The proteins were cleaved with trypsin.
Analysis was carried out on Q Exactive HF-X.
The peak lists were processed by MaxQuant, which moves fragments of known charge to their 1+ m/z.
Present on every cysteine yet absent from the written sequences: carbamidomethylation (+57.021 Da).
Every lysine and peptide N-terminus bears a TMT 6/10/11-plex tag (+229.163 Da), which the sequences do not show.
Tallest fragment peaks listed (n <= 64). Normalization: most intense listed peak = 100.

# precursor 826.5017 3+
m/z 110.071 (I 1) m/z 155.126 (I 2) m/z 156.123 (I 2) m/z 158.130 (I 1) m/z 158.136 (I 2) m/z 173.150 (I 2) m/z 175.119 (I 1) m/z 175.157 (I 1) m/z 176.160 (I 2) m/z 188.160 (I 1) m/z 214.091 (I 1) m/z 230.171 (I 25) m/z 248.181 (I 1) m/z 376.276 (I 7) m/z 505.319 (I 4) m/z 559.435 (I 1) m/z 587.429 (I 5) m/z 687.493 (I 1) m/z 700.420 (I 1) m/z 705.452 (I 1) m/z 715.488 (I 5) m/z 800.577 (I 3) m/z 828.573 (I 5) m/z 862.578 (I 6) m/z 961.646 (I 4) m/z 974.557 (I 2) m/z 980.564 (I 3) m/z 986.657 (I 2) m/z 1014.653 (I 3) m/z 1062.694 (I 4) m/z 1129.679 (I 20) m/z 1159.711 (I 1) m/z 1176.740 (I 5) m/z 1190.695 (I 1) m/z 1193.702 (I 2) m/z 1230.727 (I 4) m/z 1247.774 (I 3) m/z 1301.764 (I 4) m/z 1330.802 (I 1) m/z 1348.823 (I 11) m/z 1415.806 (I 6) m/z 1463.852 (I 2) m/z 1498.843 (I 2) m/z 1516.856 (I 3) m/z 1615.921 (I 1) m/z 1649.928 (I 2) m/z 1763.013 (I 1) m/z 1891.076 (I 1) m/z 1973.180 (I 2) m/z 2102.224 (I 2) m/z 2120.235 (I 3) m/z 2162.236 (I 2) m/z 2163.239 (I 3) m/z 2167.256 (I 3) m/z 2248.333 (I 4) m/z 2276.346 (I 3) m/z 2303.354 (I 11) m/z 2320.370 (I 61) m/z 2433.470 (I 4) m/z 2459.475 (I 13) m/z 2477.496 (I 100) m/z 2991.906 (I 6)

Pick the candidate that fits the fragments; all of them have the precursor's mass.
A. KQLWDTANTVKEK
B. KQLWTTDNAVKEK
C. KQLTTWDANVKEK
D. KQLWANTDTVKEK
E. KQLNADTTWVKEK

A
In terms of matched b and y ions, the counts are 24 for A, 16 for B, 14 for C, 18 for D and 14 for E.

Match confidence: confident, 99%
Interpreted peaks:
m/z 2477.496: prec
m/z 230.171: cleaved tag
m/z 1129.679: b5
m/z 1348.823: y8
m/z 376.276: y1
m/z 862.578: y3
m/z 1415.806: b8
m/z 1176.740: y6
m/z 828.573: b3
m/z 587.429: b1
m/z 715.488: b2
m/z 1062.694: y5
m/z 505.319: y2
m/z 961.646: y4
m/z 1230.727: b6
m/z 1301.764: b7
m/z 800.577: a3
m/z 1247.774: y7
m/z 1014.653: b4
m/z 1516.856: b9
m/z 1649.928: y10
m/z 2102.224: b12
m/z 1498.843: b9-H2O
m/z 1463.852: y9
m/z 1973.180: b11
m/z 986.657: a4
m/z 1891.076: y12
m/z 1615.921: b10
m/z 559.435: a1
m/z 1763.013: y11
m/z 687.493: a2
m/z 1330.802: y8-H2O
m/z 1159.711: y6-NH3